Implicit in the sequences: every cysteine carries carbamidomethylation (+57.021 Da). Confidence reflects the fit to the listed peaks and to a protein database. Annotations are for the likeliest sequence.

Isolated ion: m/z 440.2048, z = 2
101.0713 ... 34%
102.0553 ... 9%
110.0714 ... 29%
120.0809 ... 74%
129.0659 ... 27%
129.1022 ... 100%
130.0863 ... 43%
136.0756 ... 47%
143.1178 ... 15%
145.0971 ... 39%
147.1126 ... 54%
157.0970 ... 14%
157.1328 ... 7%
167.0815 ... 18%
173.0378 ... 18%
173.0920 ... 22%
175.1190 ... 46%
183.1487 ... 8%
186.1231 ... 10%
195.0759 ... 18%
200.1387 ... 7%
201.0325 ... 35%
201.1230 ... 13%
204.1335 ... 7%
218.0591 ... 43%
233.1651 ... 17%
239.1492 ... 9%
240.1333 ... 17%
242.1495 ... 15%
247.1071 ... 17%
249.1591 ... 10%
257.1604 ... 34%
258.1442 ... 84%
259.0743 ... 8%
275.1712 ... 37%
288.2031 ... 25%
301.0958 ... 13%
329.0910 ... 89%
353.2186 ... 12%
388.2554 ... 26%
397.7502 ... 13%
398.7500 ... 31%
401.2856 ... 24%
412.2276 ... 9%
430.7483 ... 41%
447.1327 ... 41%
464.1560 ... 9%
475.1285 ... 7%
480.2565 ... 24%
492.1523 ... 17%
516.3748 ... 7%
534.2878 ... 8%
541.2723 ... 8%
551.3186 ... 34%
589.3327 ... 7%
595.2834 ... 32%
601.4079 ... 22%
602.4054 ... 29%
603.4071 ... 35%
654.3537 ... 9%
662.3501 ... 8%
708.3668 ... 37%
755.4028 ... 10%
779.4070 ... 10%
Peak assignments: 147.1126 -> y1 +K; 275.1712 -> y2 +Q; 388.2554 -> y3 +I; 551.3186 -> y4 +Y; 662.3501 -> y5 +Q(-17.03); 218.0591 -> b2 +CG; 329.0910 -> b3 +Q(-17.03); 492.1523 -> b4 +Y; 129.1022 -> y1-H2O; 130.0863 -> y1-NH3; 257.1604 -> y2-H2O; 258.1442 -> y2-NH3; 534.2878 -> y4-NH3; 475.1285 -> b4-NH3; 301.0958 -> a3; 464.1560 -> a4; 101.0713 -> imm(Q); 136.0756 -> imm(Y)
Matches: {"CGQ(-17.03)YIQK": "likely, 75%"}
Neutral mass: 878.395 Da

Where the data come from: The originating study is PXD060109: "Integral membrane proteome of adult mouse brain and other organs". Organism: Mus musculus. The sample: genotype: wild type; material: bladder; extract: integral membrane fraction (carbonate-extracted); time: adult. Protease for the digest: trypsin.